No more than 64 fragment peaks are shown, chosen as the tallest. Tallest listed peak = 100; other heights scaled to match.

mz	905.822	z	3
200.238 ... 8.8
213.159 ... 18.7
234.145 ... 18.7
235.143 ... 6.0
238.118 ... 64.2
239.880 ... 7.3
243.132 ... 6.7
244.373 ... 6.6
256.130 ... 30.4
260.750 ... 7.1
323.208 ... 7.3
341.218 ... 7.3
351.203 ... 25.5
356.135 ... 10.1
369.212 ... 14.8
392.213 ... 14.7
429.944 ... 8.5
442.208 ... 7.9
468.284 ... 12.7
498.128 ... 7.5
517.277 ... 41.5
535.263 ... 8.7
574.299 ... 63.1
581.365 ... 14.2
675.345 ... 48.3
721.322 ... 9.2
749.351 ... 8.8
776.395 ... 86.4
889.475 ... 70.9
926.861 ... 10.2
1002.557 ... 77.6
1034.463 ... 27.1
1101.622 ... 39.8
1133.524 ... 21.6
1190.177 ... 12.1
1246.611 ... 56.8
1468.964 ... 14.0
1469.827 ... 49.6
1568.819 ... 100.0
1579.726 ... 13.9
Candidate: VIESSTSNSEVIPASLVILTTGPWSK
Probability correct: 90%
Mods: none; Elemental formula: C121H199N29O41; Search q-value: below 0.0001; Protein's organism: Schistosoma mansoni; Precursor neutral mass: 2714.444 Da; Order not fixed by the main ion series: V1-I2, E3-E10, P13-L16, P23-W24, S25-K26
Annotated peaks: 776.40: y7, 1002.56: y9, 889.48: y8, 238.12: int PAS-H2O, 574.30: y5, 1246.61: b12, 1469.83: y14, 675.35: y6, 517.28: y4, 1101.62: y10, 256.13: int PAS, 1034.46: b10, 1133.52: b11, 213.16: b2, 234.15: y2, 369.21: int IPAS, 581.37: int PASLVI, 468.28: int PASLV, 442.21: int TGPW, 243.13: int IE

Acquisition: The sample under study is from Schistosoma mansoni. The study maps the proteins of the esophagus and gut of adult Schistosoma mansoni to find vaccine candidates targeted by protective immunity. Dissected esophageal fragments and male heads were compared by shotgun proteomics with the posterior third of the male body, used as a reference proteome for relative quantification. Sample conditions: material: esophageal fragment; time: adult, 45 days after mouse infection. Protease used: trypsin.